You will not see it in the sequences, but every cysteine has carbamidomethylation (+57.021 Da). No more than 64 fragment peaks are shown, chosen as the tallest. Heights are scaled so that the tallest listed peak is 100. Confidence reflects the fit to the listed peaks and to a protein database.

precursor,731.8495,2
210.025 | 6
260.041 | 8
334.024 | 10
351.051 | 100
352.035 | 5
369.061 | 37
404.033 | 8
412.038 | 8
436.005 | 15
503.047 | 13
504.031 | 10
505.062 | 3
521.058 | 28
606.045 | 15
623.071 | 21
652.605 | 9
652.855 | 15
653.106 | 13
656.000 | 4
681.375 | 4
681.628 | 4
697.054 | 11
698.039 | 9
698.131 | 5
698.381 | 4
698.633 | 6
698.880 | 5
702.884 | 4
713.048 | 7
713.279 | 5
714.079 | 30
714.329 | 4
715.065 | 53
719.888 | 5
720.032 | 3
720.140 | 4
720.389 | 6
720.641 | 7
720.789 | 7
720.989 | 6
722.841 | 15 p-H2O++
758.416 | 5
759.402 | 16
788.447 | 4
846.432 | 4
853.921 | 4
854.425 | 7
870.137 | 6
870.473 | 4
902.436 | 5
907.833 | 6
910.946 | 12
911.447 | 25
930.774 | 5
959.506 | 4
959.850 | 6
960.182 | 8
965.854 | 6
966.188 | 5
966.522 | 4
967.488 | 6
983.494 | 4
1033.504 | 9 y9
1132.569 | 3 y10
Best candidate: DNTVDDVIELSDK, 0.60; else none of these, 0.40
Precursor neutral mass: 1461.684 Da

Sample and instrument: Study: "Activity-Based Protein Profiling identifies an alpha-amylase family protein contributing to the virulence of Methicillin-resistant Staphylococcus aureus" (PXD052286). This sample is of Staphylococcus aureus origin. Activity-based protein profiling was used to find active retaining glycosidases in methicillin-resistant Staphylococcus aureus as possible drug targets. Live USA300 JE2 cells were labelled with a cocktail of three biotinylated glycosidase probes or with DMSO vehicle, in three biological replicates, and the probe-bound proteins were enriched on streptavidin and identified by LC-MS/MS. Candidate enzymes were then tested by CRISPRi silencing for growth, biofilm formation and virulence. The digestion used trypsin. The measurements used LTQ Orbitrap as the mass spectrometer and CID for fragmentation.